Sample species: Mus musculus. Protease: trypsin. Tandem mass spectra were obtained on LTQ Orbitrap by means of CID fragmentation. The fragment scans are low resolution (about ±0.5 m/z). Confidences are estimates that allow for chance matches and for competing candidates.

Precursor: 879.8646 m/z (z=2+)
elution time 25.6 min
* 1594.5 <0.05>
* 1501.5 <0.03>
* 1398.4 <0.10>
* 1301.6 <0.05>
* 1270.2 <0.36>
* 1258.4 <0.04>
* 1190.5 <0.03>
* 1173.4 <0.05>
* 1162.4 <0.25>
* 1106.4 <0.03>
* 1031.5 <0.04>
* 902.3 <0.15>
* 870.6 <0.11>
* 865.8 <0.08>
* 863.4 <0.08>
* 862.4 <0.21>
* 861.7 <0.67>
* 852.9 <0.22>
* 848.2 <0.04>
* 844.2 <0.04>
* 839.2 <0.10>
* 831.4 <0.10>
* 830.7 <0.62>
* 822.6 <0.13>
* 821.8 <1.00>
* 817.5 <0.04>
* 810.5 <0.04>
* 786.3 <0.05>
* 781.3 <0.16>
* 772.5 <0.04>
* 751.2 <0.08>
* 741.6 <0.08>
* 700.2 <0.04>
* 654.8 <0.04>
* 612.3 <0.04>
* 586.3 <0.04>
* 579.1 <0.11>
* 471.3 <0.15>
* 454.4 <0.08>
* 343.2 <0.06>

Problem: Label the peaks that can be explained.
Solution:
mz,ion
343.2,y3 +PVK
471.3,y4 +Q
586.3,y5 +D
902.3,y8 +STQ
1031.5,y9 +E
1162.4,y10 +M
1501.5,y13 +GS[+79.9663]D
751.2,y13++
1173.4,b10
579.1,b5-H2O
839.2,b7-H2O
1190.5,b11-H3PO4
1270.2,b11-H2O
1398.4,b12-H2O
1594.5,b14-H2O
700.2,a6
454.4,y4-NH3 or a4
830.7,precursor-H3PO4++
870.6,precursor-H2O++

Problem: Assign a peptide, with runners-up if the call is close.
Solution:
1) EKGS[+79.9663]DMESTQDQPVK - confident

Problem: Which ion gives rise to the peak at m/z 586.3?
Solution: m/z 586.3: y5, the last 5 residues (DQPVK), charge 1+.